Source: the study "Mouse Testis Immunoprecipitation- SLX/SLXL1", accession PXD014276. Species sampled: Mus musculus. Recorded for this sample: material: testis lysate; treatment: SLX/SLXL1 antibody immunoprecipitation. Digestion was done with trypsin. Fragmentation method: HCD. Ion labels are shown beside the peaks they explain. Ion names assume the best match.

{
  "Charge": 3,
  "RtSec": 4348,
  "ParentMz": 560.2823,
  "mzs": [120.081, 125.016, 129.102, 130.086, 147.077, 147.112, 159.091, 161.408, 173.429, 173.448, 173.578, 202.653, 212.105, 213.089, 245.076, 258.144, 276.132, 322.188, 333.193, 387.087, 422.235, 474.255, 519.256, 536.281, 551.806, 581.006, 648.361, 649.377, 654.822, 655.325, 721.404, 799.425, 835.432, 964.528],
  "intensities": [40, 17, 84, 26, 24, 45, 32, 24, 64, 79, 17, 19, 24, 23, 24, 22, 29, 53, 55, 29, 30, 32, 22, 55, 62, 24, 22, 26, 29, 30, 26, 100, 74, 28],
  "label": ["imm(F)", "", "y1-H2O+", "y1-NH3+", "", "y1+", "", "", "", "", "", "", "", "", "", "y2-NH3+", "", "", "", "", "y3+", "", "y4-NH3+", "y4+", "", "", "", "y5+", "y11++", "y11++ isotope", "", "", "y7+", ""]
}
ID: QEIDETKDALNFQK
Confidence: 90%
Theoretical neutral mass: 1677.8210 Da; Bond coverage: 6 of 13; Source protein: Kinesin-like protein KIF9 (Kif9, Q9WV04); Protein positions: 622-635; Organism: Mus musculus; Measured neutral mass: 1677.825 Da; Stretches of unproven order: Q1-I3, D4-K7, D8-A9, F12-Q13